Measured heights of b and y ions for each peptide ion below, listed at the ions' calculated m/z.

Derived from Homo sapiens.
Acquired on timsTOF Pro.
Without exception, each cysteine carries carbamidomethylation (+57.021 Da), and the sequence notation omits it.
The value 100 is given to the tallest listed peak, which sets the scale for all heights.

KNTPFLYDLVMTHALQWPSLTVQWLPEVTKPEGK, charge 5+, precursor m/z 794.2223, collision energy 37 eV
344.193 39 b3
430.230 94 y4
492.772 94 y9(2+)
549.314 97 y10(2+)
558.325 64 y5
588.314 47 b5
659.372 27 y6
701.398 43 b6
706.383 100 y12(2+)
712.368 71 b12(2+)
758.441 50 y7
780.898 62 b13(2+)
806.441 37 y14(2+)
816.416 60 b14(2+)
864.461 61 b7
887.483 58 y8
936.987 65 b16(2+)
979.488 51 b8
984.536 70 y9
1030.027 69 b17(2+)
1092.572 45 b9
1283.699 83 y11

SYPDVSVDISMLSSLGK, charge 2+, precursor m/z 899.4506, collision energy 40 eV
204.134 70 y2
404.250 23 y4
463.182 35 b4
491.282 65 y5
562.251 27 b5
604.366 50 y6
649.283 57 b6
735.407 29 y7
748.351 33 b7
822.439 78 y8
935.523 39 y9
976.462 22 b9
1050.550 100 y10
1063.494 53 b10
1149.618 21 y11
1236.650 23 y12
1450.746 42 y14

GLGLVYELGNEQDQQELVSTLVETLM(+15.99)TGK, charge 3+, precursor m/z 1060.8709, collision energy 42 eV
341.218 67 b4
452.217 84 y4
565.301 71 y5
603.350 83 b6
666.349 50 y6
795.392 70 y7
845.477 100 b8
1007.544 61 y9
1108.592 39 y10

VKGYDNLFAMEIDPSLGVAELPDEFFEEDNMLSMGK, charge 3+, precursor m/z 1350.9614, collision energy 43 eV
666.331 39 y6
748.858 87 b13(2+)
780.374 45 y7
894.876 65 y15(2+)
895.401 63 y8
897.443 72 b16(2+)
951.418 54 y16(2+)
1024.444 46 y9
1051.458 90 y18(2+)
1075.527 100 b20(2+)
1129.503 85 y20(2+)
1132.069 65 b21(2+)
1153.486 53 y10
1268.598 26 b11
1278.088 41 y23(2+)
1381.682 33 b12
1456.664 61 y26(2+)

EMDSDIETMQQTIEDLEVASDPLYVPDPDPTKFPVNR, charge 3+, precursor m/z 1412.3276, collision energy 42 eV
376.117 49 b3
578.176 100 b5
585.817 98 y10(2+)
632.352 98 y5
691.260 87 b6
691.857 69 y12(2+)
741.391 85 y13(2+)
820.303 71 b7
921.351 62 b8
927.991 78 y16(2+)
985.505 90 y17(2+)
1029.021 83 y18(2+)
1064.539 48 y19(2+)
1114.073 65 y20(2+)
1178.595 22 y21(2+)
1235.137 37 y22(2+)
1308.508 48 b11
1413.714 37 y25(2+)
1528.267 55 y27(2+)

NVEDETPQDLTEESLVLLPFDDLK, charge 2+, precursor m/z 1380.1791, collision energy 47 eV
260.197 58 y2
490.251 13 y4
587.231 42 b5
688.278 28 b6
734.372 100 y6
847.456 15 y7
960.540 38 y8
1059.609 4 y9

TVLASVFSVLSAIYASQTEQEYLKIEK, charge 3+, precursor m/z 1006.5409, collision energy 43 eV
314.207 83 b3
385.245 100 b4
517.334 58 y4
630.419 68 y5
805.445 38 b8
1001.012 96 y17(2+)
1050.583 9 y8
1057.554 40 y18(2+)
1107.089 85 y19(2+)
1150.605 8 y20(2+)
1224.139 38 y21(2+)
1273.673 54 y22(2+)
1317.189 73 y23(2+)
1409.250 58 y25(2+)

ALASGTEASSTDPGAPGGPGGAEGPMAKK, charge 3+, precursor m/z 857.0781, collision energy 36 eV
343.198 90 b4
550.282 80 y12(2+)
627.319 47 y14(2+)
630.309 70 b7
701.346 77 b8
739.875 50 y17(2+)
788.378 83 b9
847.912 85 y19(2+)
891.428 51 y20(2+)
934.944 85 y21(2+)
970.463 64 y22(2+)
1034.984 45 y23(2+)
1042.535 38 y11
1085.508 52 y24(2+)
1091.485 27 b12
1114.018 82 y25(2+)
1157.534 61 y26(2+)
1188.538 7 b13
1193.053 100 y27(2+)
1381.689 71 y16

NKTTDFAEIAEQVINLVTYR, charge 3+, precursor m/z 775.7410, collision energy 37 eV
538.298 67 y4
560.267 45 b5
651.382 31 y5
707.336 74 b6
765.425 100 y6
878.509 52 y7
907.416 47 b8
1020.500 76 b9
1091.537 23 b10
1220.579 63 b11

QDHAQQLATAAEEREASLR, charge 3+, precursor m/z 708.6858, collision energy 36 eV
288.203 53 y2
375.235 33 y3
381.152 53 b3
430.733 58 y7(2+)
452.189 65 b4
575.315 77 y5
580.247 59 b5
616.815 90 y11(2+)
708.306 36 b6
708.876 100 y13(2+)
836.934 51 y15(2+)
872.453 55 y16(2+)
940.982 45 y17(2+)
1131.575 28 y10

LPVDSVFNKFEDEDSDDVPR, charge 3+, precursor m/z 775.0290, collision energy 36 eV
371.240 97 y3
425.239 72 b4
486.267 45 y4
512.271 52 b5
601.294 72 y5
611.340 75 b6
688.326 76 y6
696.346 84 b12(2+)
758.408 9 b7
760.867 100 b13(2+)
783.339 82 y13(2+)
803.353 60 y7
856.874 86 y14(2+)
906.408 67 y15(2+)
932.396 78 y8
1007.437 60 y17(2+)
1047.422 71 y9
1056.971 68 y18(2+)
1105.498 9 y19(2+)
1176.465 50 y10
1276.657 9 b11

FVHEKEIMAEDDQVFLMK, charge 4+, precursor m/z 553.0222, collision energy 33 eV
278.153 32 y2
384.203 9 b3
391.237 73 y3
442.237 9 b7(2+)
513.246 73 b4
538.306 99 y4
543.276 85 b9(2+)
637.374 60 y5
641.341 75 b5
770.383 92 b6
883.467 76 b7
1014.508 100 b8